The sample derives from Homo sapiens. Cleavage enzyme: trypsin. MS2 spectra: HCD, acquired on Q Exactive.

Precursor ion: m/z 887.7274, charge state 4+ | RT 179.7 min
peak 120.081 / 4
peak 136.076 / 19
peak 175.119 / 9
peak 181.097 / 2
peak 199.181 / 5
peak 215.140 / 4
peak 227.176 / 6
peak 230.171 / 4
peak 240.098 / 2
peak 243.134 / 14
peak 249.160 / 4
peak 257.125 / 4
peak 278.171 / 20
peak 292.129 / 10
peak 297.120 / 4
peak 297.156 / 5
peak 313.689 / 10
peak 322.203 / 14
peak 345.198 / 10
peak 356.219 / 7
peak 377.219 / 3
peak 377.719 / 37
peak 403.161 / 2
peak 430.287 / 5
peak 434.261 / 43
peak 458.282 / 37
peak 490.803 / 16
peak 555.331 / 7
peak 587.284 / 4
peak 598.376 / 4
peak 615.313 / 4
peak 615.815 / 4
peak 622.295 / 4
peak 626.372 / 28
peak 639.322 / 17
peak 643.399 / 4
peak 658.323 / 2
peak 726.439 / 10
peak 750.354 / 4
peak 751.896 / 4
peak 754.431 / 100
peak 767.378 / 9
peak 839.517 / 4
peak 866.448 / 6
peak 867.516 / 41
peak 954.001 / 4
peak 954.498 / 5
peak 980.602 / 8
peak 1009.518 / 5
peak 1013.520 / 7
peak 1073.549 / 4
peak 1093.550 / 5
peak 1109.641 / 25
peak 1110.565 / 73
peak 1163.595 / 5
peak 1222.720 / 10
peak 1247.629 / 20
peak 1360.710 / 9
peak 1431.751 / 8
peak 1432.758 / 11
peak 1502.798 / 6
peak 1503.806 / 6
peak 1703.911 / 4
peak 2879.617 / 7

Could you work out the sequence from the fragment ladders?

Given a precursor m/z of 887.7274 and a charge of 4+, the neutral mass equals 3546.880 Da.

From a start of water plus a proton (19.018), the y ions read from the C-terminal end:
y1 175.119: +156.101 = R
y? 639.322: +464.203 = an unread stretch
y? 767.378: +128.056 = Q
y? 866.448: +99.070 = V
y? 1013.520: +147.072 = F
y? 1110.565: +97.045 = P
y? 1247.629: +137.064 = H
y? 1360.710: +113.081 = L/I
y? 1431.751: +71.041 = A
y? 1502.798: +71.047 = A
Subtracting the last y ion from MH+: 2045.09 = an unread stretch

b series | from N-terminus | start H+ (1.007):
b1 345.198: +344.191 = D with the terminal +229.16
b2 458.282: +113.084 = L/I
b3 555.331: +97.049 = P
b4 626.372: +71.041 = A
b5 754.431: +128.059 = Q
b6 867.516: +113.085 = L/I
b7 980.602: +113.086 = L/I
b8 1109.641: +129.039 = E
b9 1222.720: +113.079 = L/I

b 1222.720 plus y 1502.798 differs from the neutral mass plus two protons by 823.38 = an unread stretch

These steps get as far as [TMT6plex]-DLPAQLLEL[823.38 Da]AALHPFVQ[464.203 Da]R, leaving the gaps open. L is written for L/I.

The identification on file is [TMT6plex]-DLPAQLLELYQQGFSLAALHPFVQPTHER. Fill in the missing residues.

823.38 Da is YQQGFSL, whose residues add up to 823.386.
464.203 Da is PTHE, whose residues add up to 464.202.
The whole peptide comes to 3546.883 Da, against 3546.880 measured.

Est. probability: 0.99
Identified fragments:
120.081,Imm-F
136.076,Imm-Y
175.119,y1
199.181,int LL-CO
215.140,int LE-CO
227.176,int LL
230.171,whole tag
243.134,int LE
257.125,int QQ
292.129,int YQ
297.156,int PAQ
345.198,b1
356.219,int LLE
430.287,a2
458.282,b2
555.331,b3
598.376,a4
615.313,y10-H2O++
615.815,y10-H2O++ iso1
622.295,y5-NH3
626.372,b4
639.322,y5
726.439,a5
750.354,y6-NH3
751.896,y13++
754.431,b5
767.378,y6
839.517,a6
866.448,y7
867.516,b6
954.001,y17++
954.498,y17++ iso1
980.602,b7
1009.518,y18-NH3++
1013.520,y8
1073.549,y19-NH3++
1093.550,y9-NH3
1109.641,b8
1110.565,y9
1163.595,y20++
1222.720,b9
1247.629,y10
1360.710,y11
1431.751,y12
1432.758,y12 iso1
1502.798,y13
1503.806,y13 iso1